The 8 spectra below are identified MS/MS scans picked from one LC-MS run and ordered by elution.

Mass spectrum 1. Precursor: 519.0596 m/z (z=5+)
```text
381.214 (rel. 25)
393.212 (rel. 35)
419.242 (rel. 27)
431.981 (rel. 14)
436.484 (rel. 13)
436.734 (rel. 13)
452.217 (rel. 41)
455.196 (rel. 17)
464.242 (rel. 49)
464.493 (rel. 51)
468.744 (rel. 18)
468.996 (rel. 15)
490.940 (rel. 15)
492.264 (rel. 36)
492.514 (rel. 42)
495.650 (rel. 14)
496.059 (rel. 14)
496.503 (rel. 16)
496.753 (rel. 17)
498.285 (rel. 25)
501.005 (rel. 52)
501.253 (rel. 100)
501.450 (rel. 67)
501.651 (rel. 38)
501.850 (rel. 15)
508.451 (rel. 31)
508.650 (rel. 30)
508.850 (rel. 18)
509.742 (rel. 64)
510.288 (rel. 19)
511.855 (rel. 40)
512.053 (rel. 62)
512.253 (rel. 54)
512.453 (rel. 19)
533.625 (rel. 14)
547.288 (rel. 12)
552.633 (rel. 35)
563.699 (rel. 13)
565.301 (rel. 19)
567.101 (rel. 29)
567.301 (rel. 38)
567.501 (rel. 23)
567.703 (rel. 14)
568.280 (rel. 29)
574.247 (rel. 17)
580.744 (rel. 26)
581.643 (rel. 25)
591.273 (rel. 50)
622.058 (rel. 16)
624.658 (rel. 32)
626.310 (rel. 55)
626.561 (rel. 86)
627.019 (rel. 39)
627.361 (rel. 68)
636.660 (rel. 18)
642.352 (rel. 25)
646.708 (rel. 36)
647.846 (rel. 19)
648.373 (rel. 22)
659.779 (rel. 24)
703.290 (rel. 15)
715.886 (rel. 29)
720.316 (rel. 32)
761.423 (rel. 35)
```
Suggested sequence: KAREAAAKAASTVSAGAGGSEEGKDNSA - fairly high
Precursor mass error: +1.3 ppm
Bond coverage: 8 of 27
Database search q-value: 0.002
Protein match: Inner membrane ALBINO3-like protein 2, chloroplastic (ALB3.2, Q8LKI3)
Measured neutral mass: 2590.262 Da
Order not shown by the fragments: K1-A6, A7-V13, S14-G16, A17-G18, G23-A28
Peak labels: 627.361 (b6) | 591.273 (y6) | 552.633 (b19+++) | 720.316 (y7) | 624.658 (b21+++) | 419.242 (b13+++) | 580.744 (y13-H2O++) | 581.643 (b20+++) | 659.779 (y15-H2O++) | 574.247 (y6-NH3) | 703.290 (y7-NH3) | 490.940 (b16+++) | 533.625 (b18+++)

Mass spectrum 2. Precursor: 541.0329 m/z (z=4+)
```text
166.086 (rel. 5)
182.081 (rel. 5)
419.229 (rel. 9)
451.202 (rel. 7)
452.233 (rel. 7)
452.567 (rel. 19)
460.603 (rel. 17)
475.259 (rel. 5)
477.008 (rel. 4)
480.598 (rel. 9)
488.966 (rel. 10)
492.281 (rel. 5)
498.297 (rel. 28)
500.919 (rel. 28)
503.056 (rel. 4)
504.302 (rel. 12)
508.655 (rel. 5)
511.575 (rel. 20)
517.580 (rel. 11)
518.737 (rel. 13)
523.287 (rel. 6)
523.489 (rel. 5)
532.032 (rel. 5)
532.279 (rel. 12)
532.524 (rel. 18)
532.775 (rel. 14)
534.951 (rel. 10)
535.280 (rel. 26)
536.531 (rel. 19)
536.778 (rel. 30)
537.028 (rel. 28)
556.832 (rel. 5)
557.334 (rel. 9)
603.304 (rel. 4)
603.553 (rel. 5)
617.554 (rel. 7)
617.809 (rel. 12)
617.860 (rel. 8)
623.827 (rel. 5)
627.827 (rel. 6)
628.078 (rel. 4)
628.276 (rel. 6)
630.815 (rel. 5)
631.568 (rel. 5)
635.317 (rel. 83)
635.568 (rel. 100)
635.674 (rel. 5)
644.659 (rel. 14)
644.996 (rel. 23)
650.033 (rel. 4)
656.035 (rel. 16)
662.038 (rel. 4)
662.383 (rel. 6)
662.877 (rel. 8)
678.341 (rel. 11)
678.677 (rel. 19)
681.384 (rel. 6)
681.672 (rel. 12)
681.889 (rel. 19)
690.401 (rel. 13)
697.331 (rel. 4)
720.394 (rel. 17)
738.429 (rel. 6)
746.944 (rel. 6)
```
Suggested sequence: KTPKEAIEGHYIDKKC[Carbamidomethyl]PF - fairly high
Precursor mass error: -0.6 ppm
Bond coverage: 5 of 17
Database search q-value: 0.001
Protein match: Small ribosomal subunit protein uS17 N-terminal domain-containing protein (CHLRE_12g514500v5, A8JHC3)
Measured neutral mass: 2160.102 Da
Order not shown by the fragments: P3-I7, E8-Y11, I12-P17
Peak labels: 536.778 (precursor-NH3++++) | 537.028 (precursor-NH3++++ M+1) | 644.996 (y16+++ M+1) | 536.531 (precursor-H2O++++) | 678.677 (y17+++ M+1) | 644.659 (y16+++) | 678.341 (y17+++) | 627.827 (b11++) | 166.086 (y1) | 697.331 (y11++)

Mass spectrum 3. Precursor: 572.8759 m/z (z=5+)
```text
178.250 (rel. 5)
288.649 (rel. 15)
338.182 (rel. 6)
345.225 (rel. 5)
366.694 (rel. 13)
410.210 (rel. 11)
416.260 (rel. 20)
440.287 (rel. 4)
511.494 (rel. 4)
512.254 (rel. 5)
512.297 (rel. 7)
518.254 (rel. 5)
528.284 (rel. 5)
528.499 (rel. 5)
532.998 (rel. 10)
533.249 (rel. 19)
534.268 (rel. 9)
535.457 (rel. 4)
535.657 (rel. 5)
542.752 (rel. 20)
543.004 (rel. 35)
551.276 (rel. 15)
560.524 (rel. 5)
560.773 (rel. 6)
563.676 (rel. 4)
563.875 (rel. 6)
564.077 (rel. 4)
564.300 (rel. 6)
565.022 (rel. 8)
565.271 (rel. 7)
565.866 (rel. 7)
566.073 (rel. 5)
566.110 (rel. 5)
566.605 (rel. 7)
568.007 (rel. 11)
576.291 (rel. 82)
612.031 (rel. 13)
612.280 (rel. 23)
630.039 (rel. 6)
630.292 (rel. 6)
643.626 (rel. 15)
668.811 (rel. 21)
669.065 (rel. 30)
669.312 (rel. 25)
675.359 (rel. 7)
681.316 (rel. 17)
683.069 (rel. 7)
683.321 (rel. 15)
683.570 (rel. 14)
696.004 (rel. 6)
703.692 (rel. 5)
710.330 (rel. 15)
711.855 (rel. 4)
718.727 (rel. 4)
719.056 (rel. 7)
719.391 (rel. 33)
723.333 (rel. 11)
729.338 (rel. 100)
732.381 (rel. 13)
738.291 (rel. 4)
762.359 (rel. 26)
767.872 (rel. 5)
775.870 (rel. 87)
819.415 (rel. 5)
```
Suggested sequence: VVRRRGVGEDGGDEGGC[Carbamidomethyl]GDLSGVC[Carbamidomethyl]ARGL - fairly high
Precursor mass error: -1.2 ppm
Bond coverage: 8 of 27
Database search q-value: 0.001
Protein match: Pherophorin domain-containing protein (CHLRE_02g081700v5, A0A2K3E0K4)
Measured neutral mass: 2859.343 Da
Order not shown by the fragments: R3-D19, R26-L28
Peak labels: 729.338 (b22+++) | 576.291 (y5) | 762.359 (b23+++) | 416.260 (y4) | 533.249 (y26^5) | 681.316 (b20+++) | 710.330 (b21+++) | 288.649 (y5++) | 643.626 (b19+++) | 732.381 (y7) | 366.694 (y7++) | 410.210 (y8++) | 675.359 (y6) | 338.182 (y6++) | 819.415 (y8) | 345.225 (y3)

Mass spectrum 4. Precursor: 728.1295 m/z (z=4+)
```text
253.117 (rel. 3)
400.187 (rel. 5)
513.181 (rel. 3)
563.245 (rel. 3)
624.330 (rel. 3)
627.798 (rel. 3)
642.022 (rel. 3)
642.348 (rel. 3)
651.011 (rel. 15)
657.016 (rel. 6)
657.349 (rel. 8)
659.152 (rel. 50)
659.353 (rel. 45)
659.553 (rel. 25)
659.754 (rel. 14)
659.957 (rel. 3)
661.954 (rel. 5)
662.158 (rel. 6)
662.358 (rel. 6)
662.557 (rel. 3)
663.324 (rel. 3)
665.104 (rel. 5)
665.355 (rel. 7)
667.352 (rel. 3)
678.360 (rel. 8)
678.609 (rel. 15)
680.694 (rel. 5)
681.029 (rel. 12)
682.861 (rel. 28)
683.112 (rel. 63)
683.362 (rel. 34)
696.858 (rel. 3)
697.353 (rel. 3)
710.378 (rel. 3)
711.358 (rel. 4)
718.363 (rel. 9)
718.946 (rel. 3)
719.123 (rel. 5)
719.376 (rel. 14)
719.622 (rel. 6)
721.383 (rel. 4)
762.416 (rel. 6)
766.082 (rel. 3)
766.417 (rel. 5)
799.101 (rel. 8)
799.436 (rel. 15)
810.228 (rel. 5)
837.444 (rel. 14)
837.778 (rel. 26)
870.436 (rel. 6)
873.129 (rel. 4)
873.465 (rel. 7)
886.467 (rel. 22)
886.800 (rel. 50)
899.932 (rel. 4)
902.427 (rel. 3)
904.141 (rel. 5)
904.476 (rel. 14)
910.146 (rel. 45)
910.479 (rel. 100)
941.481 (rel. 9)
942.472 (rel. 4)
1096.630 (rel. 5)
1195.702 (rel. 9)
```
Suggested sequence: GFGVKKAHLM[Oxidation]EVQVNGGTVAQKVDFAY - fairly high
Precursor mass error: -0.6 ppm
Bond coverage: 9 of 26
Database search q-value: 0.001
Measured neutral mass: 2908.489 Da
Order not shown by the fragments: G1-V12, V14-V19, Q21-K22
Peak labels: 910.479 (b26+++ M+1) | 886.800 (b25+++ M+1) | 910.146 (b26+++) | 837.778 (b24+++ M+1) | 886.467 (b25+++) | 799.436 (b23+++ M+1) | 837.444 (b24+++) | 941.481 (y8) | 657.349 (b12++) | 799.101 (b23+++) | 870.436 (y7) | 657.016 (b19+++) | 766.417 (b22+++ M+1) | 680.694 (b20+++) | 400.187 (y3) | 721.383 (b13++) | 253.117 (y2) | 766.082 (b22+++)

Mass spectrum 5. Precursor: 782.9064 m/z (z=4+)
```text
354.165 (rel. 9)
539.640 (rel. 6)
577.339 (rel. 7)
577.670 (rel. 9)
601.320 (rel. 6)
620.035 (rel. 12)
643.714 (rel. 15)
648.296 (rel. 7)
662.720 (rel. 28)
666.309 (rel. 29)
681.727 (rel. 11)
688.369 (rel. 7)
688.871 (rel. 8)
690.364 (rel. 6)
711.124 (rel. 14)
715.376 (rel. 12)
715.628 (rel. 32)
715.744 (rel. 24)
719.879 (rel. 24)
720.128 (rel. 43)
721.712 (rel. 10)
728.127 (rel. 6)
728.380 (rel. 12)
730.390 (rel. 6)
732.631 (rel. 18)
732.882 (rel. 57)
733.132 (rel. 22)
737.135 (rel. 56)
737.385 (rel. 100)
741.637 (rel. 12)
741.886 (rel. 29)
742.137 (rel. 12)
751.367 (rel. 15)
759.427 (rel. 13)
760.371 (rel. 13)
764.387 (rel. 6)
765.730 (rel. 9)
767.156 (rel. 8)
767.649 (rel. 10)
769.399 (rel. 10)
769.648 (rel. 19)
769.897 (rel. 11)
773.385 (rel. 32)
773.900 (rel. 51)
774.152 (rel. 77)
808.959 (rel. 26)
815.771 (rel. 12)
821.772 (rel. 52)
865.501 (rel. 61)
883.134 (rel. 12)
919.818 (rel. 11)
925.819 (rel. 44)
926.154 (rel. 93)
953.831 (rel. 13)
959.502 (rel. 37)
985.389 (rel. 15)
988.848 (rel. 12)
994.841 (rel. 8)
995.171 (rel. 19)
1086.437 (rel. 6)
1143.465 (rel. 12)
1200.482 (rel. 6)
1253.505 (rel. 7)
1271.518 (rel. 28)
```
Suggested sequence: KVGAPARVGAVAPEDVVIKAGGTGM[Oxidation]DPSQTSF - fairly high
Precursor mass error: -0.2 ppm
Bond coverage: 12 of 31
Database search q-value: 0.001
Protein match: 60S acidic ribosomal protein P0 (CHLRE_12g520500v5, A8J5Z0)
Measured neutral mass: 3127.596 Da
Order not shown by the fragments: K1-V16, G24-D26, P27-S28, S31-F32
Peak labels: 926.154 (b29+++ M+1) | 865.501 (b18++) | 821.772 (b26+++) | 925.819 (b29+++) | 959.502 (b30+++) | 666.309 (y6) | 662.720 (b21+++) | 1271.518 (y13) | 808.959 (b17++) | 643.714 (b20+++) | 985.389 (y9) | 759.427 (b16++) | 620.035 (b19+++) | 1143.465 (y11) | 883.134 (b28+++) | 681.727 (b22+++) | 354.165 (y3) | 577.670 (b18+++ M+1) | 648.296 (y6-H2O) | 577.339 (b18+++) | 1253.505 (y13-H2O) | 1086.437 (y10) | 539.640 (b17+++) | 1200.482 (y12)

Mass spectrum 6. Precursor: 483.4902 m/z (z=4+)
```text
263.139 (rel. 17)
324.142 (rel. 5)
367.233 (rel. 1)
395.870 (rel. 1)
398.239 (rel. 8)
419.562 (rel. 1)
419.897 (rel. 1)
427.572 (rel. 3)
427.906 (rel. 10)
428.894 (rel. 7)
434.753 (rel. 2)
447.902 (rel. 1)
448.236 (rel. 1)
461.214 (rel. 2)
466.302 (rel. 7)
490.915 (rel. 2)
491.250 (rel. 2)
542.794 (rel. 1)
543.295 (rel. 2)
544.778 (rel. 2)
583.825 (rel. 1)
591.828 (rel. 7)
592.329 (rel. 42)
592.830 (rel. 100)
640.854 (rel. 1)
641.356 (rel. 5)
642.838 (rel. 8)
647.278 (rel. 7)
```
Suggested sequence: DRFRGVLDEPVGEGTHF - fairly high
Precursor mass error: -0.8 ppm
Bond coverage: 5 of 16
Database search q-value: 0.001
Protein match: Prohibitin (CHLRE_12g519350v5, A8J633)
Measured neutral mass: 1929.932 Da
Order not shown by the fragments: D1-E9, G14-F17
Peak labels: 642.838 (b11++) | 428.894 (b11+++) | 647.278 (y6) | 324.142 (y6++) | 461.214 (y4) | 544.778 (b9++) | 491.250 (b13+++ M+1) | 490.915 (b13+++) | 395.870 (b10+++) | 448.236 (b12+++ M+1) | 447.902 (b12+++)

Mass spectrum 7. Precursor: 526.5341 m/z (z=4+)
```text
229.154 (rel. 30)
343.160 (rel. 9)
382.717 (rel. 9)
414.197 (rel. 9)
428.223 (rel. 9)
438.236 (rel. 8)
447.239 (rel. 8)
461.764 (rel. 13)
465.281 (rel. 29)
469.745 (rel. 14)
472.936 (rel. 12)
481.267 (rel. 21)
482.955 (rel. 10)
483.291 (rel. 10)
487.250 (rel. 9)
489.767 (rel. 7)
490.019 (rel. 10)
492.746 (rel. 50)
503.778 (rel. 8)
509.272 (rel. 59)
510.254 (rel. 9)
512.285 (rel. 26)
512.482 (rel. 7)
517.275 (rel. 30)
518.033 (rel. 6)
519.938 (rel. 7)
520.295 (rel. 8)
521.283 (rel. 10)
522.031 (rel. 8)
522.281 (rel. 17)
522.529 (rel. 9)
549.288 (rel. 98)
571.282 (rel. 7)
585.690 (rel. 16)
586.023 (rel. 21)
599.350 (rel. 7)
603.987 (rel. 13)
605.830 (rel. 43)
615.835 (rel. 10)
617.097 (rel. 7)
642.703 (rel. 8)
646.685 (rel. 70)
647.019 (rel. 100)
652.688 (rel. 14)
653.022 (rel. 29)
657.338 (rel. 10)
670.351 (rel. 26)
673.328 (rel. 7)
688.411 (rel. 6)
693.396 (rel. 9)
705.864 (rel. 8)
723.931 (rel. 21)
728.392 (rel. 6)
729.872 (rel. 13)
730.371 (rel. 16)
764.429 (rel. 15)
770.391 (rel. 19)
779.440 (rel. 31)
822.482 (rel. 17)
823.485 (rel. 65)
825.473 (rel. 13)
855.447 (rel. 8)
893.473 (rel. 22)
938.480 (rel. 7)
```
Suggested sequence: RREAAAAEELIEAEKAAKF - fairly high
Precursor mass error: -2.2 ppm
Bond coverage: 9 of 18
Measured neutral mass: 2102.107 Da
Order not shown by the fragments: R1-E8, K15-A17
Peak labels: 647.019 (b18+++ M+1) | 549.288 (b10++) | 646.685 (b18+++) | 492.746 (b9++) | 605.830 (b11++) | 670.351 (b12++) | 893.473 (y8) | 770.391 (b14++) | 522.281 (precursor-NH3++++) | 764.429 (y7) | 603.987 (b17+++) | 615.835 (y11-H2O++) | 382.717 (y7++) | 428.223 (b8++) | 522.529 (precursor-NH3++++ M+1) | 693.396 (y6) | 343.160 (int. EAAA) | 438.236 (y8-H2O++) | 522.031 (precursor-H2O++++) | 705.864 (b13++) | 855.447 (b8) | 447.239 (y8++) | 503.778 (y9++)

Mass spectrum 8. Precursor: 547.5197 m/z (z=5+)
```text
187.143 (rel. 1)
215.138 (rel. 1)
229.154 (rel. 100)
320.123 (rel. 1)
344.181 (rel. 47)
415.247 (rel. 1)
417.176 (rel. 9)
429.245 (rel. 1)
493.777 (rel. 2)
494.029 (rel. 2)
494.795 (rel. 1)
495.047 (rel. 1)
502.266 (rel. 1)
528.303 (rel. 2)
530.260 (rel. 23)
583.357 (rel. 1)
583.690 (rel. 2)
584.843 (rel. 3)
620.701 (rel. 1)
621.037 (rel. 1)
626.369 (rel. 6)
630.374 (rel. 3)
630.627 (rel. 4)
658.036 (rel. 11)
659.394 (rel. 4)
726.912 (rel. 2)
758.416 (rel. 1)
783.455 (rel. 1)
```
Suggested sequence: TNVRSSLVEIKAPGIIARQSVREPL - fairly high
Precursor mass error: -1.5 ppm
Bond coverage: 7 of 24
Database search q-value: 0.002
Protein match: ATP synthase subunit alpha (atpA, Q96550)
Measured neutral mass: 2732.562 Da
Order not shown by the fragments: T1-L7, I10-G14, A17-E23, P24-L25
Peak labels: 229.154 (y2) | 626.369 (y17+++) | 659.394 (y18+++) | 584.843 (y10++) | 583.690 (y16+++ M+1) | 726.912 (b14++) | 528.303 (y9++) | 429.245 (b8++) | 758.416 (b7) | 783.455 (b15++) | 583.357 (y16+++)

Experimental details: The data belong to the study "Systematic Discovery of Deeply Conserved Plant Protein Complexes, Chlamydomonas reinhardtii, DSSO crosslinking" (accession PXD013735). Material from Chlamydomonas reinhardtii was analysed. The digest was prepared with chymotrypsin. Mass spectrometer Orbitrap Fusion Lumos, fragmentation CID.